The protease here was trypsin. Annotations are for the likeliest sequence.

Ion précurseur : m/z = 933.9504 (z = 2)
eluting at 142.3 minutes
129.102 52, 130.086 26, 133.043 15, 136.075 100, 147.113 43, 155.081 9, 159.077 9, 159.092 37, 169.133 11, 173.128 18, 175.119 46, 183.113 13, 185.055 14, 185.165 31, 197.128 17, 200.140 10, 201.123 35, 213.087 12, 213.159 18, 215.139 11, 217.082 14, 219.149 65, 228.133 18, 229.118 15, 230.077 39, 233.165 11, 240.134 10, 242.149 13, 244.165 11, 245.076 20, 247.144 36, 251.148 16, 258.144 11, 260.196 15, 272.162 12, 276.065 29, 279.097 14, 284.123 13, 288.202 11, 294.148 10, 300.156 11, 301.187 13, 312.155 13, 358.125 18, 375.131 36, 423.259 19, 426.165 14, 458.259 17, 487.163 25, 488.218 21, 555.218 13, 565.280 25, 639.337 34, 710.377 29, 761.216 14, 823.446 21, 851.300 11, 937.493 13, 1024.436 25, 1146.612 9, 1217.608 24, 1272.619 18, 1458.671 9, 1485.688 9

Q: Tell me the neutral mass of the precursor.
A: That works out to 1865.886 Da: (m/z − 1.00728) × 2.

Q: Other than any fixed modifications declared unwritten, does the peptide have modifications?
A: No reportable modification.

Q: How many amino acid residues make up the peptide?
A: Its length is 16 residues.

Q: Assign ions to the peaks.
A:
mz,ion
147.113,y1
260.196,y2
423.259,y3
639.337,y5
710.377,y6
823.446,y7
937.493,y8
247.144,b2
129.102,y1-18
130.086,y1-17
219.149,a2
272.162,int LAS
426.165,int FYD
136.075,imm Y

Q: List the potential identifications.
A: VFYDAGNYNLASEYLK, near certain, 99%

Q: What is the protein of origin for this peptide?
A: Eukaryotic translation initiation factor 3 subunit E (A0A3Q0KTK9), residues 136 to 151.

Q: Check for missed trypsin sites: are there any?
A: Count: 0.

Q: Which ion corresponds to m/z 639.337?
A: Assignment for m/z 639.337: y5, i.e. the last 5 residues (SEYLK), charge 1+.

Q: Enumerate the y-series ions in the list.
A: y1, y2, y3, y5, y6, y7 and y8.